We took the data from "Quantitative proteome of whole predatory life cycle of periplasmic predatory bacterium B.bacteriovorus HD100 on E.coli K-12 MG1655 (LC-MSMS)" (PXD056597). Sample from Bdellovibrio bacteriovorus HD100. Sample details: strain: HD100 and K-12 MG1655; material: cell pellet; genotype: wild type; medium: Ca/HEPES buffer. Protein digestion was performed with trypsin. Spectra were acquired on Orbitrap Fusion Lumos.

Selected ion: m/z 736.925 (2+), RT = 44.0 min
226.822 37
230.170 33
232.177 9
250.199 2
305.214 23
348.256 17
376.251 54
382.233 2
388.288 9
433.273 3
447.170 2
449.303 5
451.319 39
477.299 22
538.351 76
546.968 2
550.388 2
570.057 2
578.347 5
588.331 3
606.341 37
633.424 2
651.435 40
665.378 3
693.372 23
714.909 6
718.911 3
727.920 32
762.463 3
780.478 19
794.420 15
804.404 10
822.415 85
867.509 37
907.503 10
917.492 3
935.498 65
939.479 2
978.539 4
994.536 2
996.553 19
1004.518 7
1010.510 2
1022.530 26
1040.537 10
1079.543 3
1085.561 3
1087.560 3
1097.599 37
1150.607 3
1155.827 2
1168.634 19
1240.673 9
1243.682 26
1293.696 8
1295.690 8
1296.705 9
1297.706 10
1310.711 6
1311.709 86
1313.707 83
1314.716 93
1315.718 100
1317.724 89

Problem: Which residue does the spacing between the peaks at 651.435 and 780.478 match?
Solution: The gap equals 129.043 and corresponds to glutamate (E), which has a residue mass of 129.043.

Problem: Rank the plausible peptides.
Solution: (tmtpro)-ATESEISK(tmtpro)
Probability correct: 99%

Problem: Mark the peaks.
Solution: cleaved tag (305.214); a1+ (348.256); b1+ (376.251); y4-NH3++ (382.233); int(TESE) (447.170); a2+ (449.303); y1+ (451.319); b2+ (477.299); y2+ (538.351); a3+ (578.347); b3-H2O+ (588.331); b3+ (606.341); y3-H2O+ (633.424); y3+ (651.435); a4+ (665.378); b4+ (693.372); parent-H2O++ (727.920); y4-H2O+ (762.463); y4+ (780.478); a5+ (794.420); b5-H2O+ (804.404); b5+ (822.415); y5+ (867.509); a6+ (907.503); b6-H2O+ (917.492); b6+ (935.498); y6-H2O+ (978.539); a7+ (994.536); y6+ (996.553); b7-H2O+ (1004.518); b7+ (1022.530); y7+ (1097.599)

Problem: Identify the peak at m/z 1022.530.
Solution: The ion b7+ accounts for m/z 1022.530: the first 7 residues (ATESEIS), charge 1+.

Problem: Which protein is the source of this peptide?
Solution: Adventurous gliding motility protein X (aglX, Q6MRA9), residues 135 to 142.

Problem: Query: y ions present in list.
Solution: y1, y2, y3, y4, y5, y6 and y7.

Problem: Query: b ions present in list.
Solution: b1, b2, b3, b4, b5, b6 and b7.